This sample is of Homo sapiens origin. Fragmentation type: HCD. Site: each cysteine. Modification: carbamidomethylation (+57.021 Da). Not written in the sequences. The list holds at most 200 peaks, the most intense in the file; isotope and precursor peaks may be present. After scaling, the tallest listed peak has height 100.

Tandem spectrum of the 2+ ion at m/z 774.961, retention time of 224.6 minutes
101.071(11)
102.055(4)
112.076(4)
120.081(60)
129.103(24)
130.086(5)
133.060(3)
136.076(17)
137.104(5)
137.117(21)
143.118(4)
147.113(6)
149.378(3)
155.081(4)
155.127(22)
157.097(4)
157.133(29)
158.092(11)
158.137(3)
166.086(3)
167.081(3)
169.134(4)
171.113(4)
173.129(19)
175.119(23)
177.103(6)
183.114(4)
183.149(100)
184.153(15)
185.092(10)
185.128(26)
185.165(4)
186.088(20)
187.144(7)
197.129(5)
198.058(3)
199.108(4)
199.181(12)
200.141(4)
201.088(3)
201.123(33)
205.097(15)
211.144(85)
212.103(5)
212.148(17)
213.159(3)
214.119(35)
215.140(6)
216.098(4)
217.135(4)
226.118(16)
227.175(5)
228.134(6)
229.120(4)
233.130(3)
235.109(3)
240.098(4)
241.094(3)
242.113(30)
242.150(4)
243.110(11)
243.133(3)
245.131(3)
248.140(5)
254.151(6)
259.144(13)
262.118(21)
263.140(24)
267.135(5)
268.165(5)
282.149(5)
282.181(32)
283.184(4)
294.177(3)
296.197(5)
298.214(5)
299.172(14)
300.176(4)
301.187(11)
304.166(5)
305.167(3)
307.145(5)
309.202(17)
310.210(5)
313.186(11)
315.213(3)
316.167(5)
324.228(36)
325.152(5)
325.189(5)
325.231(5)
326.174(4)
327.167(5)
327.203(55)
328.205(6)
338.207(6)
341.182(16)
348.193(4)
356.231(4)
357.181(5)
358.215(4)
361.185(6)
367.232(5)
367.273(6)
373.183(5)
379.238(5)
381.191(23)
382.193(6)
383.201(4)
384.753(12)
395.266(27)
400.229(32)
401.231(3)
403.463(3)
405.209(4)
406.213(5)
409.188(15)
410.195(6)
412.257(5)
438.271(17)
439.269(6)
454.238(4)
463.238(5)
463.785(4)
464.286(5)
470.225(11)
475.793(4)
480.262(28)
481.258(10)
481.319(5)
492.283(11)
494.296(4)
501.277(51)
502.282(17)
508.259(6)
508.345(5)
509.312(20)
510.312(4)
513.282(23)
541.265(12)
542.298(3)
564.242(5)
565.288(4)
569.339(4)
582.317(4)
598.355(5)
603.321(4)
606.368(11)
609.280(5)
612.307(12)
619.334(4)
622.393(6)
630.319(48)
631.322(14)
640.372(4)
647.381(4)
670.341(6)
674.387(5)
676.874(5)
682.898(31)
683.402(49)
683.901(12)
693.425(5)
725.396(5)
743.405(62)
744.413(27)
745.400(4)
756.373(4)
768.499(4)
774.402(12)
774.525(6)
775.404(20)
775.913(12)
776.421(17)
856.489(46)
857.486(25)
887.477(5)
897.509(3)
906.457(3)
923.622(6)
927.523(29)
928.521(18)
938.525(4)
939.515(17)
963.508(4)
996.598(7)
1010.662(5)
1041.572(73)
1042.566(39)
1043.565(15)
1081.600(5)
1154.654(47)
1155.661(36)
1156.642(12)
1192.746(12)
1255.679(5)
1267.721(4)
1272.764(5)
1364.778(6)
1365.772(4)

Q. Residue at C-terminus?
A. Arginine, R.

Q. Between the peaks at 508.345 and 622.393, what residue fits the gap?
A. The interval measures 114.048 and matches asparagine (N), residue mass 114.043.

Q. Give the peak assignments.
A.
1041.572: y9
743.405: y6
501.277: y4
683.402: y12^2 M+1
630.319: y5
1154.654: y10
856.489: y7
1042.566: y9 M+1
1155.661: y10 M+1
324.228: internal-LPI
282.181: b3
400.229: y3
682.898: y12^2
927.523: y8
157.133: a2
395.266: b4
744.413: y6 M+1
185.128: b2
857.486: y7 M+1
175.119: y1
928.521: y8 M+1
502.282: y4 M+1
438.271: internal-PILN
1043.565: y9 M+2
299.172: internal-LNA
631.322: y5 M+1
612.307: y5-18
683.901: y12^2 M+2
101.071: immonium Q
158.092: y1-17
1364.778: y12
622.393: b6
367.273: a4
327.167: internal-TPQ
325.231: internal-LPI M+1
298.214: internal-ALL
674.387: y12-17^2
693.425: b7
725.396: y6-18
412.257: internal-ILNA
508.345: b5
1365.772: y12 M+1
283.184: b3 M+1
300.176: internal-LNA M+1
102.055: immonium E
401.231: y3 M+1
158.137: a2 M+1

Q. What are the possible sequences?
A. ALPILNALLETPQR (confidence 99%)